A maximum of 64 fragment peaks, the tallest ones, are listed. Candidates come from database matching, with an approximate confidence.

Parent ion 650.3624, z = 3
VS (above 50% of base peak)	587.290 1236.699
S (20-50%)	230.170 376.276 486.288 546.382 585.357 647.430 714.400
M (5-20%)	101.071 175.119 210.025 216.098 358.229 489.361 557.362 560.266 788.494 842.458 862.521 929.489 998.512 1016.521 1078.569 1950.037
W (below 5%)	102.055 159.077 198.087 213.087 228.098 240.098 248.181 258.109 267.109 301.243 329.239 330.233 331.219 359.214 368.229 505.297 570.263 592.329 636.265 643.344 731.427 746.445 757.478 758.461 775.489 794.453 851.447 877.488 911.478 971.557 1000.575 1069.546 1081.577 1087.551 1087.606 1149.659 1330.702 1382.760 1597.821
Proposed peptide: [+229.1629]-QQVEQSSASQTGIK[+229.1629] [0.99]
Mods: a TMT 6/10/11-plex tag on the N-terminus and a TMT 6/10/11-plex tag on K14
Calculated monoisotopic mass: 1948.0631 Da
Precursor error: +1.2 ppm
Intensity explained: 50%
Bond coverage: 13 of 13
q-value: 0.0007
Protein: Serine/threonine-protein kinase WNK1 (WNK1, Q9H4A3)
Protein's organism: Homo sapiens
Precursor neutral mass: 1948.065 Da
Order not shown by the fragments: none
Fragment assignments:
mz,ion
376.276,y1
489.361,y2
546.382,y3
647.430,y4
775.489,y5
862.521,y6
358.229,b1
486.288,b2
585.357,b3
714.400,b4
842.458,b5
929.489,b6
1016.521,b7
1087.551,b8
757.478,y5-H2O
758.461,y5-NH3
911.478,b6-H2O
998.512,b7-H2O
1069.546,b8-H2O
330.233,a1
557.362,a3
159.077,internal-SA
198.087,internal-QS-H2O
216.098,internal-QS
240.098,internal-EQ-H2O
258.109,internal-EQ
101.071,imm Q
102.055,imm E
230.170,intact tag

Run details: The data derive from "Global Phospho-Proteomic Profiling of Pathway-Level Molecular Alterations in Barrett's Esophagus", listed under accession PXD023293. Taxonomy: Homo sapiens. The sample: material: esophageal biopsy; multiplexed: Barrett's esophagus, paired adjacent normal and non-Barrett's control biopsies. Protease: trypsin. Instrument for these spectra: Q Exactive HF-X. Peaks come from MaxQuant's processed lists, in which most multiply charged fragments are given as 1+.